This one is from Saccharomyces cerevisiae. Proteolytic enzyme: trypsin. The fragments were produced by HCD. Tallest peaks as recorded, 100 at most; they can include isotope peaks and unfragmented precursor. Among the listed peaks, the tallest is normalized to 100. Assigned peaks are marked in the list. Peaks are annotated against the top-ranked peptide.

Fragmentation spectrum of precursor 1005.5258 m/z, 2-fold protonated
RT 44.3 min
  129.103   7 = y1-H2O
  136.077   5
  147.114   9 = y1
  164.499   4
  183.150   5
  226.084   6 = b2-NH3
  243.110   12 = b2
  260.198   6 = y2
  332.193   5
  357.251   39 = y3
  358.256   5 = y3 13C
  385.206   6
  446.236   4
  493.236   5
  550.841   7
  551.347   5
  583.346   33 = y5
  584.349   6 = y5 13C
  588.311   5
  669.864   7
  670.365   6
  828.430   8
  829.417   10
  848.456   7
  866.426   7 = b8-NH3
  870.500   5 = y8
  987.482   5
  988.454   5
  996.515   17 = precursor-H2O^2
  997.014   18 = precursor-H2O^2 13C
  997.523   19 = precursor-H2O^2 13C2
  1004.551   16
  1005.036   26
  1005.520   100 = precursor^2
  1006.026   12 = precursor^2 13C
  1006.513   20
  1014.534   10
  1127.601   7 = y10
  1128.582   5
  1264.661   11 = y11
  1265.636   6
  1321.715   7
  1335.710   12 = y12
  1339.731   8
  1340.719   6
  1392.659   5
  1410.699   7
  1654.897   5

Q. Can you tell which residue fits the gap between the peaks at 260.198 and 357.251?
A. gap=97.053; residue=proline (P); residue mass=97.053

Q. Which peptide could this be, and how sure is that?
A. QNITAFAHEQSSIPEPLK
Assignment confidence: 99%

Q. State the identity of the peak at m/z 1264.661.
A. Peak m/z 1264.661 -> y11: the last 11 residues (HEQSSIPEPLK), charge 1+.

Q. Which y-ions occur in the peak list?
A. y1, y2, y3, y5, y8, y10, y11 and y12.